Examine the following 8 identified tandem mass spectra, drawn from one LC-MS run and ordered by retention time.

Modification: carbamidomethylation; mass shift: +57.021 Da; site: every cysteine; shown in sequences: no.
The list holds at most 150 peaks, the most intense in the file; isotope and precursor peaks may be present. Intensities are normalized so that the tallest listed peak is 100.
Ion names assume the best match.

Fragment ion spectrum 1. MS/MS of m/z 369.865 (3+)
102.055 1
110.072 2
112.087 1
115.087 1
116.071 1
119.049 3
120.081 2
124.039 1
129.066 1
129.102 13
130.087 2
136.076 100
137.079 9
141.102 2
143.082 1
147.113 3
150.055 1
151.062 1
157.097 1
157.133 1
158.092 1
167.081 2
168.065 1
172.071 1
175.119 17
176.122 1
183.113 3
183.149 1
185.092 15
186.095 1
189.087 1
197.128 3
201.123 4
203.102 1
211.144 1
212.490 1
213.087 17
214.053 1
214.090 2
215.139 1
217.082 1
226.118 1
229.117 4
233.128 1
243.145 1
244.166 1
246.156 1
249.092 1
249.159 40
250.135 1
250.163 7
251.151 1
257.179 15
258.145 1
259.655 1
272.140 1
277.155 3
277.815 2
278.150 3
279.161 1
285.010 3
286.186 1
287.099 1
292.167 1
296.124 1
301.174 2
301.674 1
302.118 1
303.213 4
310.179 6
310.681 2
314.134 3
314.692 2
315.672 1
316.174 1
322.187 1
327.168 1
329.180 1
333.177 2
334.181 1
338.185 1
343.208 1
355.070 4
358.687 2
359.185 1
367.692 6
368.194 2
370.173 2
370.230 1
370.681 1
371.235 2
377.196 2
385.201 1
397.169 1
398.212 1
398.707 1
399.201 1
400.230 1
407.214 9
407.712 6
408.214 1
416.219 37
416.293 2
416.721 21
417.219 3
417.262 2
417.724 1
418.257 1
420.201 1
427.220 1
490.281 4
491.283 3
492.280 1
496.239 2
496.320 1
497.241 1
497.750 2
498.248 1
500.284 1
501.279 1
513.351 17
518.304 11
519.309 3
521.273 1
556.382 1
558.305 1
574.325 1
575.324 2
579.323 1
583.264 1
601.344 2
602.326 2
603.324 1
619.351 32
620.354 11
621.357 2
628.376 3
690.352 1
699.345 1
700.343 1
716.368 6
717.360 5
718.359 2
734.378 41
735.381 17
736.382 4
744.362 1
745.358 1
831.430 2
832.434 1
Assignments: 112.087 = imm. R-NH3, 136.076 = imm. Y, 137.079 = imm. Y iso1, 158.092 = y_1-NH3, 175.119 = y_1, 176.122 = y_1 iso1, 185.092 = int(PD-CO), 186.095 = int(PD-CO) iso1, 189.087 = int(DT-CO), 203.102 = int(TT), 213.087 = int(PD), 214.090 = int(PD) iso1, 217.082 = int(DT), 243.145 = int(NK), 249.159 = a_2, 250.163 = a_2 iso1, 259.655 = y_4^2, 277.155 = b_2, 277.815 = y_7^3, 286.186 = y_2-NH3, 296.124 = int(PDT-H2O), 301.174 = y_5-H2O^2, 301.674 = y_5-H2O^2 iso1, 303.213 = y_2, 310.179 = y_5^2, 310.681 = y_5^2 iso1, 314.134 = int(PDT), 358.687 = y_6-H2O^2, 359.185 = y_6-H2O^2 iso1, 367.692 = y_6^2, 368.194 = y_6^2 iso1, 400.230 = y_3-NH3, 407.214 = y_7-H2O^2, 407.712 = y_7-H2O^2 iso1, 408.214 = y_7-H2O^2 iso2, 416.219 = y_7^2, 416.721 = y_7^2 iso1, 417.219 = y_7^2 iso2, 417.724 = y_7^2 iso3, 497.750 = y_8^2, 498.248 = y_8^2 iso1, 501.279 = y_4-NH3, 518.304 = y_4, 519.309 = y_4 iso1, 601.344 = y_5-H2O, 602.326 = y_5-NH3, 603.324 = y_5-NH3 iso1, 619.351 = y_5, 620.354 = y_5 iso1, 621.357 = y_5 iso2, 716.368 = y_6-H2O, 734.378 = y_6, 735.381 = y_6 iso1, 736.382 = y_6 iso2, 831.430 = y_7, 832.434 = y_7 iso1
Peptide call: LYPDTTNKR, probability 99%
PTMs: none; Bonds covered: 7 of 8; From protein: Clarin-3 (Clrn3, Q8BHH8)

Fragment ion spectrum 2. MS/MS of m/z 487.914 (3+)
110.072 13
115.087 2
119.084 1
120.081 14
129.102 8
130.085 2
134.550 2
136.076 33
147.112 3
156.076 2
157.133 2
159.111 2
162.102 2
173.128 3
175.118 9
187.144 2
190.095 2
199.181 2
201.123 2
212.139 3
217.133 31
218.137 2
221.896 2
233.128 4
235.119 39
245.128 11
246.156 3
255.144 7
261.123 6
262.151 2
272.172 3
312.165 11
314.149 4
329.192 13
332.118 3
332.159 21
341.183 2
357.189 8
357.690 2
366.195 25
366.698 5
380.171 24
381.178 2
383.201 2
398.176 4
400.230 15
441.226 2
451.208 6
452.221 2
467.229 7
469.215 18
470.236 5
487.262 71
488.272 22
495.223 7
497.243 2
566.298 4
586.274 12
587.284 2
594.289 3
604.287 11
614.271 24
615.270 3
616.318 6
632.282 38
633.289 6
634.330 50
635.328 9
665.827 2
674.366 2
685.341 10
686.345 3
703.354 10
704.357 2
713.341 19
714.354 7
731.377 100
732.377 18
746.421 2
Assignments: 110.072 = imm. H, 120.081 = imm. F, 136.076 = imm. Y, 175.118 = y_1, 217.133 = int(PF-CO), 218.137 = int(PF-CO) iso1, 233.128 = int(PY-CO), 235.119 = b_2, 245.128 = int(PF), 255.144 = y_2-NH3, 261.123 = int(PY), 272.172 = y_2, 312.165 = y_3-NH3, 329.192 = y_3, 332.159 = int(PYA), 357.189 = y_7-H2O^2, 357.690 = y_7-H2O^2 iso1, 366.195 = y_7^2, 366.698 = y_7^2 iso1, 380.171 = b_3-H2O, 381.178 = b_3-H2O iso1, 383.201 = y_4-NH3, 400.230 = y_4, 441.226 = a_4, 451.208 = b_4-H2O, 469.215 = b_4, 470.236 = y_5-NH3, 495.223 = int(PYAY), 594.289 = int(PYAYV), 604.287 = a_5, 614.271 = b_5-H2O, 615.270 = b_5-H2O iso1, 616.318 = y_6-H2O, 632.282 = b_5, 633.289 = b_5 iso1, 634.330 = y_6, 635.328 = y_6 iso1, 713.341 = b_6-H2O, 714.354 = y_7-NH3, 731.377 = y_7, 732.377 = y_7 iso1
Peptide call: HPYAYVPFSAGPR, probability 99%
PTMs: none; Bonds covered: 9 of 12

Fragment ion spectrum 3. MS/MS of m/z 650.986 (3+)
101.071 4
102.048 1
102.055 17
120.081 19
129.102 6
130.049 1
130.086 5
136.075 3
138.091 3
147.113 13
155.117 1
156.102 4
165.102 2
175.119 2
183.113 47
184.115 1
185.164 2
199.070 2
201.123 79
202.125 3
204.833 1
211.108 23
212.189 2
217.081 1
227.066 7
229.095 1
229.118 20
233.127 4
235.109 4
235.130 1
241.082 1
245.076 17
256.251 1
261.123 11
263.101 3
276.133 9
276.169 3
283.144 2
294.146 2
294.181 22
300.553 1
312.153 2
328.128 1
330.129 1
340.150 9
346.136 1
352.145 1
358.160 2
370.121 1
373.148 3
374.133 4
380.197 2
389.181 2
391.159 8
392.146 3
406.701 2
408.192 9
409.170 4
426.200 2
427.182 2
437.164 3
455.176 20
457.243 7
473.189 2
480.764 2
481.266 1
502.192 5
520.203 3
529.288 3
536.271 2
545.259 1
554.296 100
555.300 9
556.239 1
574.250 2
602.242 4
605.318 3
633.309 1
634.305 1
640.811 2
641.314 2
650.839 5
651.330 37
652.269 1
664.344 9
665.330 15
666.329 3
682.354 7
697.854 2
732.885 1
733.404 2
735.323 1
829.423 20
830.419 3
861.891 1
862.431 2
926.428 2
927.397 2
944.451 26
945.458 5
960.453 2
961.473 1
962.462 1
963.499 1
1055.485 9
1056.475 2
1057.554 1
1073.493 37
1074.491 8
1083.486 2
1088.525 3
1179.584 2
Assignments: 102.055 = imm. E, 120.081 = imm. F, 175.119 = y_1, 201.123 = a_2, 202.125 = a_2 iso1, 211.108 = b_2-H2O, 229.118 = b_2, 330.129 = int(EEA), 340.150 = b_3-H2O, 358.160 = b_3, 605.318 = y_4, 640.811 = y_10^2, 641.314 = y_10^2 iso1, 732.885 = y_12^2, 733.404 = y_5, 926.428 = y_15^2, 963.499 = y_7, 1179.584 = y_9
Peptide call: VEEEALTDTTEKPFWR, probability 99%
PTMs: none; Bonds covered: 10 of 15; From protein: Solute carrier family 5 member 4A (Slc5a4a, Q9ET37)
Likely interfering peptide: EVEDFQPYFK, charge 2, m/z 651.31; its peaks: 147.113 = y_1, 294.181 = y_2, 457.243 = y_3, 473.189 = b_4, 554.296 = y_4, 682.354 = y_5, 829.423 = y_6, 944.451 = y_7, 1073.493 = y_8

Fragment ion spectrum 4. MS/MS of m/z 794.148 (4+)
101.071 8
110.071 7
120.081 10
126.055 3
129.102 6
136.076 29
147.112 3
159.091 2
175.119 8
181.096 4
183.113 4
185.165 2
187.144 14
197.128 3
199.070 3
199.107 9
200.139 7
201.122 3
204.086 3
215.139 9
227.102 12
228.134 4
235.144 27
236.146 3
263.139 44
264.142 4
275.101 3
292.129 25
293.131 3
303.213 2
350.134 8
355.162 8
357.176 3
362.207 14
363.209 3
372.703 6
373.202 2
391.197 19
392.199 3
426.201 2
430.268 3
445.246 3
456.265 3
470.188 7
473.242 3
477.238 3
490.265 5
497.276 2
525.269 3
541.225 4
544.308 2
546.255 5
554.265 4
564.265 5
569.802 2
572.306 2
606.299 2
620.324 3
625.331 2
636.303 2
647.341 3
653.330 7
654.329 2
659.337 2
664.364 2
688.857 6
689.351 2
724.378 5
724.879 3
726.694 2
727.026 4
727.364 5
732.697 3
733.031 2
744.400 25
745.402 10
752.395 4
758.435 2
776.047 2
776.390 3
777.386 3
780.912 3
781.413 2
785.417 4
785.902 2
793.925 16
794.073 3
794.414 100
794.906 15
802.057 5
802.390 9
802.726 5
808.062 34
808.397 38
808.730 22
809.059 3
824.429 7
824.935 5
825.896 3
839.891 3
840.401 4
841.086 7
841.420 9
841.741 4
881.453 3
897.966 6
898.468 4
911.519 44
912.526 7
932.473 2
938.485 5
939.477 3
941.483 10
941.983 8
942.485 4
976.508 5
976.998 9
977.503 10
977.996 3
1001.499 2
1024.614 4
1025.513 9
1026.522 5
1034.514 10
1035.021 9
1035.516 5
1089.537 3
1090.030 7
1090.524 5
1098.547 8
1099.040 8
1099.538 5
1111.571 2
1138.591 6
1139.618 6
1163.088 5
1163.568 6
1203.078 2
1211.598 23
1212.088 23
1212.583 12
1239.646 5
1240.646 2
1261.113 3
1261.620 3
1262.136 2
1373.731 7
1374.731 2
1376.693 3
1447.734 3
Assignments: 101.071 = imm. Q, 110.071 = imm. H, 120.081 = imm. F, 136.076 = imm. Y, 175.119 = y_1, 183.113 = int(SL-H2O), 187.144 = int(TL-CO), 197.128 = int(VP), 199.107 = int(PE-CO), 200.139 = int(QV-CO), 201.122 = int(SL), 215.139 = int(TL), 227.102 = int(PE), 228.134 = int(QV), 235.144 = a_2, 236.146 = a_2 iso1, 263.139 = b_2, 264.142 = b_2 iso1, 292.129 = int(YQ), 293.131 = int(YQ) iso1, 355.162 = int(PEQ), 362.207 = b_3, 363.209 = b_3 iso1, 372.703 = y_7^2, 373.202 = y_7^2 iso1, 391.197 = int(VYQ), 392.199 = int(VYQ) iso1, 426.201 = int(YVY), 470.188 = int(PEQD), 477.238 = y_4, 490.265 = int(VYQV), 497.276 = a_4, 525.269 = b_4, 541.225 = int(PEQDA), 554.265 = int(YVYQ), 569.802 = y_11^2, 572.306 = y_5-H2O, 620.324 = y_12^2, 625.331 = a_5, 636.303 = b_5-NH3, 647.341 = y_6, 653.330 = b_5, 654.329 = b_5 iso1, 688.857 = y_13^2, 724.378 = y_14^2, 724.879 = y_14^2 iso1, 732.697 = y_21^3, 733.031 = y_21^3 iso1, 744.400 = y_7, 745.402 = y_7 iso1, 752.395 = b_6, 780.912 = y_15^2, 781.413 = y_15^2 iso1, 808.062 = y_23^3, 808.397 = y_23^3 iso1, 808.730 = y_23^3 iso2, 809.059 = y_23^3 iso3, 824.429 = y_16^2, 824.935 = y_16^2 iso1, 841.086 = y_24^3, 841.420 = y_24^3 iso1, 881.453 = y_8, 897.966 = y_17^2, 898.468 = y_17^2 iso1, 932.473 = y_18-H2O^2, 938.485 = y_9, 941.483 = y_18^2, 941.983 = y_18^2 iso1, 942.485 = y_18^2 iso2, 976.998 = y_19^2, 977.503 = y_19^2 iso1, 977.996 = y_19^2 iso2, 1025.513 = y_10, 1026.522 = y_10 iso1, 1034.514 = y_20^2, 1035.021 = y_20^2 iso1, 1035.516 = y_20^2 iso2, 1089.537 = b_9-NH3, 1090.030 = y_21-NH3^2, 1090.524 = y_21-NH3^2 iso1, 1098.547 = y_21^2, 1099.040 = y_21^2 iso1, 1099.538 = y_21^2 iso2, 1138.591 = y_11, 1211.598 = y_23^2, 1239.646 = y_12, 1240.646 = y_12 iso1, 1261.113 = y_24^2, 1261.620 = y_24^2 iso1, 1376.693 = y_13, 1447.734 = y_14
Peptide call: VYVYQVPEQDASFSLAHTLSGHPGLTNSR, probability 99%
PTMs: none; Bonds covered: 23 of 28; From protein: Integrin alpha-E (Itgae, Q60677)

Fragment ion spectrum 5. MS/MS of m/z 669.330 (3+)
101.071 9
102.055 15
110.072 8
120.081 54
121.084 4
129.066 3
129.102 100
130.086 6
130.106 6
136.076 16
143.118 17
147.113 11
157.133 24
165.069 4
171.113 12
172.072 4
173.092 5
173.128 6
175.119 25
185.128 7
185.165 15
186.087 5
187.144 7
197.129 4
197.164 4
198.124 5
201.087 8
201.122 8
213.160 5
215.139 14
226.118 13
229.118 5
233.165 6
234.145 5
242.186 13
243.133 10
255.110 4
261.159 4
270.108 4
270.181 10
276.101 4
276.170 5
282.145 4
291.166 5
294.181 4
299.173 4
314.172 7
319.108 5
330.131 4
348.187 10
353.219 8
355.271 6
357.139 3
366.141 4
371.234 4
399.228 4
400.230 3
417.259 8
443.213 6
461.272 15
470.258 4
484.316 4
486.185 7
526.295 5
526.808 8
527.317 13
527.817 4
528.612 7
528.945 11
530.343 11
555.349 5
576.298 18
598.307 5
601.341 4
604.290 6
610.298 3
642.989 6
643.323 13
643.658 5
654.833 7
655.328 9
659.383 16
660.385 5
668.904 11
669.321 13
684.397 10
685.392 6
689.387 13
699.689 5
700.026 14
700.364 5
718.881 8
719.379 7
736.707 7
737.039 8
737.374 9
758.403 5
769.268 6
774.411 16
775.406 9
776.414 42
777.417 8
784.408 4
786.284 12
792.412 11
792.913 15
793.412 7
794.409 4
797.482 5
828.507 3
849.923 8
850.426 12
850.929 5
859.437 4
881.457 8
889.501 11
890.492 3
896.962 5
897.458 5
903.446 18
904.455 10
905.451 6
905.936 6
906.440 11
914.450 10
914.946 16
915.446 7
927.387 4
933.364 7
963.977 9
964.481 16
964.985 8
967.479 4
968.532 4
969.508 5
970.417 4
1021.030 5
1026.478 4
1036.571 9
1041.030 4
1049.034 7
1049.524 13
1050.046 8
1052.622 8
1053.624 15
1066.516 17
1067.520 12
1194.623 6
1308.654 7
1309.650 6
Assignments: 102.055 = imm. E, 120.081 = imm. F, 121.084 = imm. F iso1, 129.102 = y_1-H2O, 130.086 = y_1-NH3, 130.106 = y_1-H2O iso1, 147.113 = y_1, 157.133 = a_2, 185.128 = b_2, 234.145 = y_2, 270.108 = int(PDG), 291.166 = y_3, 348.187 = y_4, 357.139 = int(PDGS), 461.272 = y_5, 486.185 = int(PDGSE), 576.298 = y_6, 689.387 = y_7, 758.403 = y_8-H2O, 776.414 = y_8, 777.417 = y_8 iso1, 889.501 = y_9, 970.417 = b_10, 1036.571 = y_10
Peptide call: AIPDGSENGEFLSLDLGGSK, probability 99%
PTMs: none; Bonds covered: 11 of 19; From protein: Hexokinase HKDC1 (Hkdc1, Q91W97)

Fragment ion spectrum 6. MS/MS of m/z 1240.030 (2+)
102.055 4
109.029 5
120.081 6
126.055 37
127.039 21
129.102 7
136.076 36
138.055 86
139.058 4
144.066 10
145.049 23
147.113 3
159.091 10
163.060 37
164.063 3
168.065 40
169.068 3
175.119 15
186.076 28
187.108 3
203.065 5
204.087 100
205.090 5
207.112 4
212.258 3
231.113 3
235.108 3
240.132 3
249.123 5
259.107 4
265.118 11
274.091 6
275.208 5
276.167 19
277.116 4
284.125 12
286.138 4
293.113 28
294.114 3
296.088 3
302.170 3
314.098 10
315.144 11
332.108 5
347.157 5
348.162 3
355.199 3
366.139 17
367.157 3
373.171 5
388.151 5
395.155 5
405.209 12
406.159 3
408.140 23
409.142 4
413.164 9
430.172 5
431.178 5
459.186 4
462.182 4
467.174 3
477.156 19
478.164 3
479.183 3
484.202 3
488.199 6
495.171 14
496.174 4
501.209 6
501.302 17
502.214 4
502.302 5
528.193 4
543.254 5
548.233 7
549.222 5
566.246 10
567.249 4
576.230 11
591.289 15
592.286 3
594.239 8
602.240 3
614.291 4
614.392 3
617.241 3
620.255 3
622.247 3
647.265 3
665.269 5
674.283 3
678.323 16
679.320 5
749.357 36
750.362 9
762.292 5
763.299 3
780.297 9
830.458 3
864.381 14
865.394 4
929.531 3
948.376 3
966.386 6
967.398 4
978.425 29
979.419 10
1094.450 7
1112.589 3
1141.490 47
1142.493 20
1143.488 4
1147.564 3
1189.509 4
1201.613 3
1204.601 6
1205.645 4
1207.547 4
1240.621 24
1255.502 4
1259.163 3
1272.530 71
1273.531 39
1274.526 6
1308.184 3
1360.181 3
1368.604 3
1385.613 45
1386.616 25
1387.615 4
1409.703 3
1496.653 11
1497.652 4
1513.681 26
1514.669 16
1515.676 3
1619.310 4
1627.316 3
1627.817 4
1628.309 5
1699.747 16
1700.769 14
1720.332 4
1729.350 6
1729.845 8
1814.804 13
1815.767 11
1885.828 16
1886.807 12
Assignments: 102.055 = imm. E, 136.076 = imm. Y, 159.091 = imm. W, 175.119 = y_1, 187.108 = int(SV), 203.065 = int(DS), 265.118 = a_2, 276.167 = y_2, 286.138 = int(VAD), 293.113 = b_2, 294.114 = b_2 iso1, 314.098 = int(EDS-H2O), 315.144 = int(WQ), 332.108 = int(EDS), 373.171 = int(DSVA), 405.209 = y_3, 408.140 = b_3, 409.142 = b_3 iso1, 430.172 = int(DWQ), 431.178 = int(EDSV), 467.174 = a_4, 477.156 = b_4-H2O, 478.164 = b_4-H2O iso1, 495.171 = b_4, 496.174 = b_4 iso1, 501.209 = int(ADWQ), 502.214 = int(ADWQ) iso1, 543.254 = int(DWQI), 566.246 = a_5, 567.249 = a_5 iso1, 576.230 = b_5-H2O, 591.289 = y_4, 594.239 = b_5, 647.265 = b_6-H2O, 665.269 = b_6, 678.323 = y_5, 679.320 = y_5 iso1, 749.357 = y_6, 750.362 = y_6 iso1, 762.292 = b_7-H2O, 763.299 = b_7-H2O iso1, 780.297 = b_7, 864.381 = y_7, 948.376 = b_8-H2O, 966.386 = b_8, 967.398 = b_8 iso1, 978.425 = y_8, 1094.450 = b_9, 1141.490 = y_9, 1142.493 = y_9 iso1, 1143.488 = y_9 iso2, 1189.509 = b_10-H2O, 1255.502 = y_10-NH3, 1272.530 = y_10, 1273.531 = y_10 iso1, 1274.526 = y_10 iso2, 1368.604 = y_11-NH3, 1385.613 = y_11, 1386.616 = y_11 iso1, 1387.615 = y_11 iso2, 1496.653 = y_12-NH3, 1497.652 = y_12-NH3 iso1, 1513.681 = y_12, 1699.747 = y_13, 1814.804 = y_14, 1885.828 = y_15
Peptide call: YEDSVADWQIMYNDASWETR, probability 99%
PTMs: none; Bonds covered: 18 of 19; From protein: Neutral ceramidase (Asah2, Q9JHE3)

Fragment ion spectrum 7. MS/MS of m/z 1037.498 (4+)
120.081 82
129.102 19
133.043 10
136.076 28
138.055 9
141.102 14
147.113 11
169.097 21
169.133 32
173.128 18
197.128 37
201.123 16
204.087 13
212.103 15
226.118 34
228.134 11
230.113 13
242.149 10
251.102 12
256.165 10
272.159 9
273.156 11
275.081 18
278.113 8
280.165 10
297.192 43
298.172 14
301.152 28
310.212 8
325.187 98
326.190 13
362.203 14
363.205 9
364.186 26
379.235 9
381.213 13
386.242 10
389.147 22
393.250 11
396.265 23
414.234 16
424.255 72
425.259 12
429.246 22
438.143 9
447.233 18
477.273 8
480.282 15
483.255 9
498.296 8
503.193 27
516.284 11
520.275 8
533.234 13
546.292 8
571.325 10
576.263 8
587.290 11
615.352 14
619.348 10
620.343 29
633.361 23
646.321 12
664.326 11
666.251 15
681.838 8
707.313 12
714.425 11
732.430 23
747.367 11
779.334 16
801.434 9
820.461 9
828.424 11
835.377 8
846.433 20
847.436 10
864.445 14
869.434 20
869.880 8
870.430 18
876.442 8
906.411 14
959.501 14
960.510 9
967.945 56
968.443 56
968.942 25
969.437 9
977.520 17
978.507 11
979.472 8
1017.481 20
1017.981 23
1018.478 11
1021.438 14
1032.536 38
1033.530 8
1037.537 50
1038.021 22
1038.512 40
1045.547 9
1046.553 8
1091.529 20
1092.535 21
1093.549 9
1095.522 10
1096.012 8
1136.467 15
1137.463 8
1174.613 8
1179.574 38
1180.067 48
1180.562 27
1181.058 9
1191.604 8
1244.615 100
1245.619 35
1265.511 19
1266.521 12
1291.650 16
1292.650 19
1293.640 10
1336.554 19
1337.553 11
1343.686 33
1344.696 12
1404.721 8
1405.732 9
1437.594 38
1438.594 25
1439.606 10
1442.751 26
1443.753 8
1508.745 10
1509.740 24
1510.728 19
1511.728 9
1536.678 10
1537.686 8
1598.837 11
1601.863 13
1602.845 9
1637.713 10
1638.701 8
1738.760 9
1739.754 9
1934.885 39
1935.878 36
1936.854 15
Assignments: 120.081 = imm. F, 129.102 = y_1-H2O, 133.043 = imm. C(cam), 136.076 = imm. Y, 147.113 = y_1, 212.103 = b_3-H2O, 226.118 = int(PAG), 228.134 = int(AGV), 230.113 = b_3, 242.149 = int(GAI), 256.165 = int(GVV), 272.159 = int(AIS), 273.156 = a_4, 301.152 = b_4, 325.187 = int(PAGV), 326.190 = int(PAGV) iso1, 364.186 = int(ISY), 386.242 = a_5, 389.147 = int(CLD), 414.234 = b_5, 424.255 = int(PAGVV), 425.259 = int(PAGVV) iso1, 438.143 = int(YNC), 447.233 = y_3, 477.273 = int(YTVL), 483.255 = b_6-H2O, 498.296 = int(PVTTV), 503.193 = int(NCLD), 646.321 = b_7-H2O, 664.326 = b_7, 707.313 = y_5, 747.367 = b_8-H2O, 835.377 = y_6, 846.433 = b_9-H2O, 847.436 = b_9-H2O iso1, 864.445 = b_9, 869.880 = y_15^2, 906.411 = y_7, 967.945 = y_17^2, 968.443 = y_17^2 iso1, 968.942 = y_17^2 iso2, 969.437 = y_17^2 iso3, 977.520 = b_10, 1017.481 = y_18^2, 1017.981 = y_18^2 iso1, 1018.478 = y_18^2 iso2, 1021.438 = y_8, 1095.522 = y_20^2, 1136.467 = y_9, 1137.463 = y_9 iso1, 1179.574 = y_22^2, 1180.067 = y_22^2 iso1, 1180.562 = y_22^2 iso2, 1181.058 = y_22^2 iso3, 1265.511 = y_10, 1266.521 = y_10 iso1, 1336.554 = y_11, 1337.553 = y_11 iso1, 1437.594 = y_12, 1438.594 = y_12 iso1, 1439.606 = y_12 iso2, 1509.740 = b_14-H2O, 1536.678 = y_13, 1537.686 = y_13 iso1, 1637.713 = y_14, 1738.760 = y_15, 1739.754 = y_15 iso1, 1934.885 = y_17, 1935.878 = y_17 iso1
Peptide call: ATGAISYTVLYNCLDFPAGVVPVTTVTAEDDAQMEHYK, probability 99%
PTMs: only the fixed ones; Bonds covered: 23 of 37; From protein: Fatty-acid amide hydrolase 1 (Faah, O08914)
Likely interfering peptide: TIM[+15.9949]DRWILQMGFPVITVNTNTGEISQK, charge 3, m/z 1036.87; its peaks: 362.203 = y_3, 876.442 = y_8, 1045.547 = b_8, 1091.529 = y_10, 1291.650 = y_12, 1508.745 = b_12

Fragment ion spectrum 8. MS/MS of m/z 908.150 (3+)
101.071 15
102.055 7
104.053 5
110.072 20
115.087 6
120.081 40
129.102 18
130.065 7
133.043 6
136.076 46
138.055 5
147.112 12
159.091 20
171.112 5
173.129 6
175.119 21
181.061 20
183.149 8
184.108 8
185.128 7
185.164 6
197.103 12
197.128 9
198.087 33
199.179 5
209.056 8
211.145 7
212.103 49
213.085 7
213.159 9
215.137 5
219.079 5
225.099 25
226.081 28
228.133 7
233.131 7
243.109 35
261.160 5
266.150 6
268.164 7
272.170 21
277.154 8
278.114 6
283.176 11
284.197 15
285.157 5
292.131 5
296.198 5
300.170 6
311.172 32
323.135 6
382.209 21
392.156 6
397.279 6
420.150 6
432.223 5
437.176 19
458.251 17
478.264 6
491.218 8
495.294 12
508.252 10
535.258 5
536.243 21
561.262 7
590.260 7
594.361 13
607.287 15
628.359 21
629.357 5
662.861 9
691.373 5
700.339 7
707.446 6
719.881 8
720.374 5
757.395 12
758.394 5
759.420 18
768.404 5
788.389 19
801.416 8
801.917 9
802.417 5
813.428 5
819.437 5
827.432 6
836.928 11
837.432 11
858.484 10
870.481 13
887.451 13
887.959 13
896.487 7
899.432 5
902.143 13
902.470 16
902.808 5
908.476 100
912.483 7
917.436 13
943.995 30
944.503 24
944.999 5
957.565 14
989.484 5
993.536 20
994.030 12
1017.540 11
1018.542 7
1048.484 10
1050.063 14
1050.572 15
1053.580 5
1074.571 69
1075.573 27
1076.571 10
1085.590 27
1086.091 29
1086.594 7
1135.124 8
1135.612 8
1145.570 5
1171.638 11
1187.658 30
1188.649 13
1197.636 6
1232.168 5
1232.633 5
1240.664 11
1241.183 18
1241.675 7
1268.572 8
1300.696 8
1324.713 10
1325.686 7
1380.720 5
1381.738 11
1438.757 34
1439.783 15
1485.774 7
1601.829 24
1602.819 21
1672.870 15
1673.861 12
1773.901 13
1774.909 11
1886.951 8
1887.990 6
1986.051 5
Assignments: 101.071 = a_1, 102.055 = imm. E, 110.072 = imm. H, 120.081 = imm. F, 136.076 = imm. Y, 159.091 = imm. W, 171.112 = int(VA), 175.119 = y_1, 184.108 = int(NP-CO), 185.128 = int(AL), 185.164 = int(LV-CO), 197.128 = int(LT-H2O), 212.103 = int(NP), 213.159 = int(LV), 215.137 = int(LT), 225.099 = b_2-H2O, 226.081 = b_2-NH3, 243.109 = b_2, 261.160 = int(FL), 272.170 = y_2, 278.114 = int(YGG), 284.197 = int(VAL), 285.157 = int(NVA), 292.131 = int(AYG), 300.170 = int(IW), 311.172 = int(PNV), 323.135 = b_3-NH3, 382.209 = int(PNVA), 397.279 = int(ALVL), 437.176 = b_4-NH3, 458.251 = y_3, 495.294 = int(PNVAL), 535.258 = b_5-H2O, 536.243 = b_5-NH3, 594.361 = int(PNVALV), 607.287 = b_6-NH3, 628.359 = y_5, 629.357 = y_5 iso1, 662.861 = y_11^2, 691.373 = y_12^2, 719.881 = y_13^2, 757.395 = y_6, 758.394 = y_6 iso1, 768.404 = b_15^2, 801.416 = y_14^2, 801.917 = y_14^2 iso1, 802.417 = y_14^2 iso2, 819.437 = b_8-NH3, 836.928 = y_15^2, 837.432 = y_15^2 iso1, 870.481 = y_7, 887.451 = y_16^2, 887.959 = y_16^2 iso1, 902.143 = precursor-H2O^3, 902.470 = precursor-H2O^3 iso1, 902.808 = precursor-H2O^3 iso2, 943.995 = y_17^2, 944.503 = y_17^2 iso1, 944.999 = y_17^2 iso2, 993.536 = y_18^2, 994.030 = y_18^2 iso1, 1017.540 = y_8, 1018.542 = y_8 iso1, 1050.063 = y_19^2, 1050.572 = y_19^2 iso1, 1074.571 = y_9, 1075.573 = y_9 iso1, 1076.571 = y_9 iso2, 1085.590 = y_20^2, 1086.091 = y_20^2 iso1, 1086.594 = y_20^2 iso2, 1135.124 = y_21^2, 1187.658 = y_10, 1232.168 = y_23-NH3^2, 1240.664 = y_23^2, 1324.713 = y_11, 1380.720 = b_14-H2O, 1381.738 = y_12, 1438.757 = y_13, 1601.829 = y_14, 1602.819 = y_14 iso1, 1672.870 = y_15, 1673.861 = y_15 iso1, 1773.901 = y_16, 1774.909 = y_16 iso1, 1986.051 = y_18
Peptide call: QNPNVALVLTAYGGHIGFLEGIWPR, probability 99%
PTMs: none; Bonds covered: 21 of 24; From protein: Phospholipase ABHD3 (Abhd3, Q91ZH7)

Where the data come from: Biological source: Mus musculus. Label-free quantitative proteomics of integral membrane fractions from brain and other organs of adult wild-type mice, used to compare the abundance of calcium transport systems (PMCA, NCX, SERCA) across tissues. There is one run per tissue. Protease: trypsin.